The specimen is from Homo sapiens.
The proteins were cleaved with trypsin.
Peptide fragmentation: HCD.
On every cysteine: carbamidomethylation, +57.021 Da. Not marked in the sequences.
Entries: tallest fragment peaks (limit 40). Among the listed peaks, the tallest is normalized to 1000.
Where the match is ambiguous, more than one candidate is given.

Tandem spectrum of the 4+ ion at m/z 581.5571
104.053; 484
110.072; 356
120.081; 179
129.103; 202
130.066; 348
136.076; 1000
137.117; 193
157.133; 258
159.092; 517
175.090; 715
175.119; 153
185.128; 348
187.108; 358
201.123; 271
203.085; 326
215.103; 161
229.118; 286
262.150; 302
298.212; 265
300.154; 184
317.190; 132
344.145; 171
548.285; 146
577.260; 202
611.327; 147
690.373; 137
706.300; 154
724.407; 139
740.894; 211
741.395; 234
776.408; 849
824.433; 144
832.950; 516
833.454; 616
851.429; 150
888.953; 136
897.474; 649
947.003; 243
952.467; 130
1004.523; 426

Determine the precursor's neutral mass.
Neutral mass: 2322.199 Da; formula: (m/z − 1.00728) × 4.

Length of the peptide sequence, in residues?
Its length is 20 residues.

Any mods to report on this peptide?
Negative.

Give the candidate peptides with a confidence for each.
MALDVEIATYRKLLEGEESR
Match probability: 0.99

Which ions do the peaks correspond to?
y1 (175.119) | y2 (262.150) | y5 (577.260) | y6 (706.300) | y11++ (690.373) | y12++ (740.894) | y13++ (776.408) | y14++ (832.950) | y15++ (897.474) | y16++ (947.003) | y17++ (1004.523) | b2 (203.085) | y14-NH3++ (824.433) | y15-NH3++ (888.953) | a2 (175.090) | int. AL-CO (157.133) | int. AL (185.128) | int. DV-CO (187.108) | int. LD-CO (201.123) | int. DV (215.103) | int. LD (229.118) | int. ALD (300.154) | int. DVE (344.145) | Imm-M (104.053) | Imm-Y (136.076) | y12++ M+1 (741.395) | y14++ M+1 (833.454)